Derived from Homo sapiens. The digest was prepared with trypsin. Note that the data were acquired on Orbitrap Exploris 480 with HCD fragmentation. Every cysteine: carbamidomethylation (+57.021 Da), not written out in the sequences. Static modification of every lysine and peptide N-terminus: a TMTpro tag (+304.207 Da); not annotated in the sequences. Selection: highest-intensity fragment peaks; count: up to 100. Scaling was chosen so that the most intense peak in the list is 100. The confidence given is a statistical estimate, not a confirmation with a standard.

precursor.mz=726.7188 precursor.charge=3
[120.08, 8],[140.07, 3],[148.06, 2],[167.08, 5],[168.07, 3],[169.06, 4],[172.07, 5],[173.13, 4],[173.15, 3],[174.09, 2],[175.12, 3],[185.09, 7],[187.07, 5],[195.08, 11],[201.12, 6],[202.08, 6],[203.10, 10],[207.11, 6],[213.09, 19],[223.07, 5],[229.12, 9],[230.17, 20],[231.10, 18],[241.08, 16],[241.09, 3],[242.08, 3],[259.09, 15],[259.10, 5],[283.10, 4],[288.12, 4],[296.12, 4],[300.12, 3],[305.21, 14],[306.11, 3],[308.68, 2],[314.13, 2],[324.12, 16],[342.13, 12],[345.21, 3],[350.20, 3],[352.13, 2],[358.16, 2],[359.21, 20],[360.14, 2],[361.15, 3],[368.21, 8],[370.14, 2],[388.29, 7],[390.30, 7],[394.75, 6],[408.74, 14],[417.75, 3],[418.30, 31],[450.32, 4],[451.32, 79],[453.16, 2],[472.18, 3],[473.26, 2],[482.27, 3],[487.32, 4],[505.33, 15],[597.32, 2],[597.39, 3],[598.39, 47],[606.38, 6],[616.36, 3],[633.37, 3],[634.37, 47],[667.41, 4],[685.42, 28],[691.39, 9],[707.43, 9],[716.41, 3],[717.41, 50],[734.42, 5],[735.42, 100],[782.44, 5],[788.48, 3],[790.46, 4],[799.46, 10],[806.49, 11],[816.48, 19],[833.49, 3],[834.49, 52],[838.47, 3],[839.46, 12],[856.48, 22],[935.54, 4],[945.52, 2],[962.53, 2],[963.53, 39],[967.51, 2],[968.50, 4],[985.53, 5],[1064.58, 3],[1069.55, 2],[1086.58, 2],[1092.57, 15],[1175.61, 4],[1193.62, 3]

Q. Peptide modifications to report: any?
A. No reportable modification.

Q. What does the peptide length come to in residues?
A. It has 14 residues.

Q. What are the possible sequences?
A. LSETVEETEGNSFK
Confidence: confident

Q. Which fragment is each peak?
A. 120.08 -> Imm-F | 169.06 -> internal EG-H2O | 172.07 -> internal GN | 173.13 -> internal TV-CO | 174.09 -> internal NS-CO | 187.07 -> internal EG | 201.12 -> internal TV | 202.08 -> internal NS | 203.10 -> internal ET-CO | 213.09 -> internal ET-H2O | 229.12 -> internal VE | 231.10 -> internal ET | 241.08 -> internal EE-H2O | 241.09 -> internal GNS-H2O | 259.09 -> internal EE | 259.10 -> internal GNS | 288.12 -> internal TEG | 305.21 -> intact tag | 342.13 -> internal EET-H2O | 358.16 -> internal VEE | 360.14 -> internal EET | 390.30 -> a1 | 418.30 -> b1 | 451.32 -> y1 | 487.32 -> b2-H2O | 505.33 -> b2 | 598.39 -> y2 | 606.38 -> a3 | 616.36 -> b3-H2O | 634.37 -> b3 | 667.41 -> y3-H2O | 685.42 -> y3 | 707.43 -> a4 | 717.41 -> b4-H2O | 735.42 -> b4 | 782.44 -> y4-NH3 | 799.46 -> y4 | 806.49 -> a5 | 816.48 -> b5-H2O | 834.49 -> b5 | 838.47 -> y5-H2O | 839.46 -> y5-NH3 | 856.48 -> y5 | 935.54 -> a6 | 945.52 -> b6-H2O | 963.53 -> b6 | 967.51 -> y6-H2O | 968.50 -> y6-NH3 | 985.53 -> y6 | 1064.58 -> a7 | 1069.55 -> y7-NH3 | 1086.58 -> y7 | 1092.57 -> b7 | 1175.61 -> b8-H2O | 1193.62 -> b8